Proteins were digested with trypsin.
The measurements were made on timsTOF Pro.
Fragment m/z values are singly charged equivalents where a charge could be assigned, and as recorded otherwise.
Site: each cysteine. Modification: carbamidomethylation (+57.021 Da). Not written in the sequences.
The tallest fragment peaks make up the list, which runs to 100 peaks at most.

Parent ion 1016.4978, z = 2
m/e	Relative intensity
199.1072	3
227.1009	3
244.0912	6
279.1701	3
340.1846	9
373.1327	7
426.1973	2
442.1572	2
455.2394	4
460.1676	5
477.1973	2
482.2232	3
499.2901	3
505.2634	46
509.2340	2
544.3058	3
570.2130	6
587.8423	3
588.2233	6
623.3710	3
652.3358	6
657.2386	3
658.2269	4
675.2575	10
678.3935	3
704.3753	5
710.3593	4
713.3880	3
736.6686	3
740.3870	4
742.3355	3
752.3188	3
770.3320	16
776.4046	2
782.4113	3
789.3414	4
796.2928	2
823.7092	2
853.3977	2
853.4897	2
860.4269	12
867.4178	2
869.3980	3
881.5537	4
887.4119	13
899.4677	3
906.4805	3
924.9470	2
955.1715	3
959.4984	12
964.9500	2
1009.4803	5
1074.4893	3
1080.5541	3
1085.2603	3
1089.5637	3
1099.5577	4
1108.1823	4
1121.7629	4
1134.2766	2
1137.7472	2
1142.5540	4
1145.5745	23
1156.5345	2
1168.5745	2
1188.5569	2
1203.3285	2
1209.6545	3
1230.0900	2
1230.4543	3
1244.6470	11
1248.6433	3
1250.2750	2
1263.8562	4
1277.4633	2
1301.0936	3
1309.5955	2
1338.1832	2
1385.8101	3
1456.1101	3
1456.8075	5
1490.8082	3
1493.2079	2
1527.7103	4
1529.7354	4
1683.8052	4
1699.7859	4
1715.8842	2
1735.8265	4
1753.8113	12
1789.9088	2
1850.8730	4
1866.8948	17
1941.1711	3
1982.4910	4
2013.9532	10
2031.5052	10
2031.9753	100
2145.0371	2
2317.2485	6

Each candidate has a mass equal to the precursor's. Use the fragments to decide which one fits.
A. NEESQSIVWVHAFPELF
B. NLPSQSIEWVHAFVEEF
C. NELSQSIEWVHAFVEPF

Which one? A, NEESQSIVWVHAFPELF.

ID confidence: almost certain
Assignments:
* 279.17 = y2
* 505.26 = y4
* 652.34 = y5
* 860.43 = y7
* 959.50 = y8
* 1145.57 = y9
* 1244.65 = y10
* 244.09 = b2
* 373.13 = b3
* 460.17 = b4
* 588.22 = b5
* 675.26 = b6
* 887.41 = b8
* 1309.60 = b11
* 1527.71 = b13
* 1753.81 = b15
* 1866.89 = b16
* 442.16 = b4-H2O
* 570.21 = b5-H2O
* 657.24 = b6-H2O
* 658.23 = b6-NH3
* 770.33 = b7-H2O
* 869.40 = b8-H2O
* 1735.83 = b15-H2O
* 924.95 = b16-H2O²⁺
* 2031.98 = precursor
* 199.11 = int(PE-CO)
* 227.10 = int(PE)
* 340.18 = int(PEL)
* 455.24 = int(VHAF)